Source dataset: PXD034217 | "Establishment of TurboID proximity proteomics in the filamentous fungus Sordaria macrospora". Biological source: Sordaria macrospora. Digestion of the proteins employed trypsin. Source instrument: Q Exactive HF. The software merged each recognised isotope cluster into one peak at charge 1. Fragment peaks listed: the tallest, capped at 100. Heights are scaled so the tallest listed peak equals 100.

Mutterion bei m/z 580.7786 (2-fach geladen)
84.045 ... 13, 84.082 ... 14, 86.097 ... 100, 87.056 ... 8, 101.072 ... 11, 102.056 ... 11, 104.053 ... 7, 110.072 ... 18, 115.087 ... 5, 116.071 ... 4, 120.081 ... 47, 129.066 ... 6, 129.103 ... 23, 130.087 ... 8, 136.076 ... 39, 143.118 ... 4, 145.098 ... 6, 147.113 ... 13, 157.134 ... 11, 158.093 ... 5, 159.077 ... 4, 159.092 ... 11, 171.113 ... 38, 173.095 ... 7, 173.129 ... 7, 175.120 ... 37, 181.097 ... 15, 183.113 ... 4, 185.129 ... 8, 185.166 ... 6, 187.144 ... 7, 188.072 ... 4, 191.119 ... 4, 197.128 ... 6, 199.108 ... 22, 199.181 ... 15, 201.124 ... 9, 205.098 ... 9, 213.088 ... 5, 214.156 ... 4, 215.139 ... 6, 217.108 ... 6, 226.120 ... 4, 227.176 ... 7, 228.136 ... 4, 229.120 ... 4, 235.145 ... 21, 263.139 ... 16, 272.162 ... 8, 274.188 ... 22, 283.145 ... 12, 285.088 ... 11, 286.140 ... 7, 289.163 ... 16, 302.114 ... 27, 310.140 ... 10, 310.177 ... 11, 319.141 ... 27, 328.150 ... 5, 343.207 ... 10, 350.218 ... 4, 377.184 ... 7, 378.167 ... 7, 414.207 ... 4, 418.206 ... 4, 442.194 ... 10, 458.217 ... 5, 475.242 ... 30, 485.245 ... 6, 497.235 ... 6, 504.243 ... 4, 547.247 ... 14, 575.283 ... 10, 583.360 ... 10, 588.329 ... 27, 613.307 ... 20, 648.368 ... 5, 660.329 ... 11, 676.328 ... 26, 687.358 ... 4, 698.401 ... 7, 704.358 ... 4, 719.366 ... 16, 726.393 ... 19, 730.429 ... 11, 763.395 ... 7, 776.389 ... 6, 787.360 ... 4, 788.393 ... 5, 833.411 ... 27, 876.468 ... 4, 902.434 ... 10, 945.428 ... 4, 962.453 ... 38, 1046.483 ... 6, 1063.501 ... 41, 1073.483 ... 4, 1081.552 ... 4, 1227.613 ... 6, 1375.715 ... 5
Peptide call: PTENMLWGGR
Reliability: 99%
Elemental formula: C50H77N15O15S; Precursor mass error: -1.5 ppm; Organism: Sordaria macrospora; Neutral mass: 1159.543 Da
Assignments: 84.05 [E-H2O immonium] | 86.10 [L/I immonium] | 87.06 [N immonium] | 102.06 [E immonium] | 104.05 [M immonium] | 158.09 [y1-NH3] | 159.09 [W immonium] | 171.11 [a2] | 175.12 [y1] | 181.10 [b2-H2O] | 199.11 [b2] | 289.16 [y3] | 310.14 [b3-H2O] | 328.15 [b3] | 442.19 [b4] | 458.22 [y4-NH3] | 475.24 [y4] | 588.33 [y5] | 719.37 [y6] | 833.41 [y7] | 945.43 [y8-NH3] | 962.45 [y8] | 1046.48 [y9-NH3] | 1063.50 [y9]